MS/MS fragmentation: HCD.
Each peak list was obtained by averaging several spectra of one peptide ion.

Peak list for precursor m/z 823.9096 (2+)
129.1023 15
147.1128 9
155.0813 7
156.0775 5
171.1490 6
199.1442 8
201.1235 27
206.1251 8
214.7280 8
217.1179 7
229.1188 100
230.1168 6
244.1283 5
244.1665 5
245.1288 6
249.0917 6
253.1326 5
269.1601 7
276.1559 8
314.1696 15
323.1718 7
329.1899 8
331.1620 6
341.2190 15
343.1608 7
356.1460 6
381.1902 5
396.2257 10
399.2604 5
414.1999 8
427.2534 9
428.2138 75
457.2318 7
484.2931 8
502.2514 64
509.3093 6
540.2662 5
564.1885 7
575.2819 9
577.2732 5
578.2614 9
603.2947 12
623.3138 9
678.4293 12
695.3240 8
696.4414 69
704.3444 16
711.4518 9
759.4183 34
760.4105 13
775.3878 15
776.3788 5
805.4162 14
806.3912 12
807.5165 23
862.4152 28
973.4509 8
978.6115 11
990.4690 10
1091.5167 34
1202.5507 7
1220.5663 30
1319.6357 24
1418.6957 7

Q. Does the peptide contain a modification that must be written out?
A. No, none.

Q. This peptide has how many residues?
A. Length: 15 residues.

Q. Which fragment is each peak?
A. y_1 +K 147.1128, y_2 +E 276.1559, y_4 +PE 502.2514, y_5 +T 603.2947, y_6 +T 704.3444, y_7 +A 775.3878, y_8 +S 862.4152, y_9 +Q 990.4690, y_10 +T 1091.5167, y_11 +E 1220.5663, y_12 +V 1319.6357, y_13 +V 1418.6957, b_2 +VE 229.1188, b_4 +VV 427.2534, y_1-H2O 129.1023, y_9-NH3 973.4509, y_11-H2O 1202.5507, a_2 201.1235, a_4 399.2604, VV-CO internal 171.1490, VV internal 199.1442, TQ internal 230.1168, PEE internal 356.1460, EVVE internal 457.2318, y_7 M+1 776.3788

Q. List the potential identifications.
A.
* VEVVETQSATTPEEK [99%]